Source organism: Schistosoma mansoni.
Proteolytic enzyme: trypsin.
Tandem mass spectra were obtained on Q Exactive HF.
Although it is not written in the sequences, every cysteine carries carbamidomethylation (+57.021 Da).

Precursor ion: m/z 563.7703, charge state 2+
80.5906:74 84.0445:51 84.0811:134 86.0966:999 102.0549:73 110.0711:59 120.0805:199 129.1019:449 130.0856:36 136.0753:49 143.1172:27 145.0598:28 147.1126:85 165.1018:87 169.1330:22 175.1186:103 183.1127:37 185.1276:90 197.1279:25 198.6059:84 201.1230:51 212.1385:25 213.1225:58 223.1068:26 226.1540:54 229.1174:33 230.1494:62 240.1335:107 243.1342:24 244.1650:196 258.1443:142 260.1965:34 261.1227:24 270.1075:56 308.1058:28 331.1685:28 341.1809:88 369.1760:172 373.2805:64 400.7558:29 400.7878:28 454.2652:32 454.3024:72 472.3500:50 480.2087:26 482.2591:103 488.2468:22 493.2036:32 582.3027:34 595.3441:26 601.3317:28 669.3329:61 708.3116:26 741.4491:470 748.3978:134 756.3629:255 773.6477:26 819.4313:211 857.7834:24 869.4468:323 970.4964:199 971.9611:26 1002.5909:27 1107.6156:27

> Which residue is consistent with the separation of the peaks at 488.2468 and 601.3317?
The spacing of 113.0849 matches leucine or isoleucine (L/I), whose residue mass is 113.0841.

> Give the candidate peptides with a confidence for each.
FCAFLSPER - confident, 99%

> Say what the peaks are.
  84.0445 immonium E-H2O
  86.0966 immonium L/I
  102.0549 immonium E
  120.0805 immonium F
  175.1186 y1+
  308.1058 b2+
  488.2468 y4+
  601.3317 y5+
  708.3116 b6-H2O+
  748.3978 y6+
  819.4313 y7+
Likely co-fragmented peptide: SGLEPGDVILK, 2+, precursor 564.32. Ions: b2+ 145.0598, y1+ 147.1126, b3+ 258.1443, y2+ 260.1965, y3+ 373.2805, y4+ 472.3500, y7+ 741.4491